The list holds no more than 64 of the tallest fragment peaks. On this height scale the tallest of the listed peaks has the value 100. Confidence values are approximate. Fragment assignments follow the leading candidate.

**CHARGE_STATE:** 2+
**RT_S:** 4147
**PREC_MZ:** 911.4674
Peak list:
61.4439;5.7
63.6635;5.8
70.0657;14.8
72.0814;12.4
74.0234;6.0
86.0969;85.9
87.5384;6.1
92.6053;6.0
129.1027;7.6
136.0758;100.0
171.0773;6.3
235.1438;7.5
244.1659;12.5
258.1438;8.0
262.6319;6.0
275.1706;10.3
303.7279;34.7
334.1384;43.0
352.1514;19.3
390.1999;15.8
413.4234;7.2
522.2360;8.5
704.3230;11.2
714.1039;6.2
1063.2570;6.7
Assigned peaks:
275.1706,y2
390.1999,y3
704.3230,y6
352.1514,b3
129.1027,y1-H2O
258.1438,y2-NH3
171.0773,b2-H2O
334.1384,b3-H2O
72.0814,Imm-V
86.0969,Imm-L/I
136.0758,Imm-Y
Ranking:
1) STYVDGLLAVVDQADQK (confidence 0.90)
Modifications: none
Chemical formula: C79H128N20O29
Calculated monoisotopic mass: 1820.9156 Da
Cleavages seen: 4 of 16
Protein's organism: Fructobacillus tropaeoli

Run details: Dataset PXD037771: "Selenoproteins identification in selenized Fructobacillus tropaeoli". Sampled organism(s): Fructobacillus tropaeoli. Recorded for this sample: strain: CRL 2034; material: cell-free extract; medium: MRSf; time: 24 h growth; extract: size-exclusion chromatography selenium peak fraction, trypsin digest. Digested with trypsin. Mass spectrometer Q Exactive HF, fragmentation HCD.